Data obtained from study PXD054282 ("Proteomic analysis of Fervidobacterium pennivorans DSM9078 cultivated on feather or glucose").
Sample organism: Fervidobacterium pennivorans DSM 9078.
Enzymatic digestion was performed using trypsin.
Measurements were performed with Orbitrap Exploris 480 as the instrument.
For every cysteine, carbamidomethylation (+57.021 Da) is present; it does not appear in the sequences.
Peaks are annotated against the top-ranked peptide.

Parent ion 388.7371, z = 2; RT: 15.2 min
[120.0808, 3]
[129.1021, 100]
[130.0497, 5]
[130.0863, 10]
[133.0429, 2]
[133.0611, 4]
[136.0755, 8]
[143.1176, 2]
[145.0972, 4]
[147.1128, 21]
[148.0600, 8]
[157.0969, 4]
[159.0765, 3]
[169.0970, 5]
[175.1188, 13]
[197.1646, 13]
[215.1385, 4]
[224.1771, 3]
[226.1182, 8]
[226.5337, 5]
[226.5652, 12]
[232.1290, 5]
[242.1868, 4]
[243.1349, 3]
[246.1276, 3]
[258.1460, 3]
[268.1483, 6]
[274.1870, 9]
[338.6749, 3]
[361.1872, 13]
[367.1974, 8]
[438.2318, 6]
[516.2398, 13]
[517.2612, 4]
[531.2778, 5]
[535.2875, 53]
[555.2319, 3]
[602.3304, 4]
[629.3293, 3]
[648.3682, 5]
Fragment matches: y1-H2O at 129.1021, y1-NH3 at 130.0863, imm. Y at 136.0755, y1 at 147.1128, b2-H2O at 224.1771, PAG internal at 226.1182, b2 at 242.1868, y5++ at 268.1483, y3 at 367.1974, y4 at 438.2318, y5 at 535.2875, y6 at 648.3682
Suggested sequence: KIPAGYK
Estimated probability: 99%
Formula: C37H61N9O9; Calculated mass: 775.4592 Da; Precursor mass error: +0.5 ppm; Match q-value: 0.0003; Taxon: Fervidobacterium pennivorans; Measured neutral mass: 775.460 Da; Residues whose order the peaks leave open: G5-Y6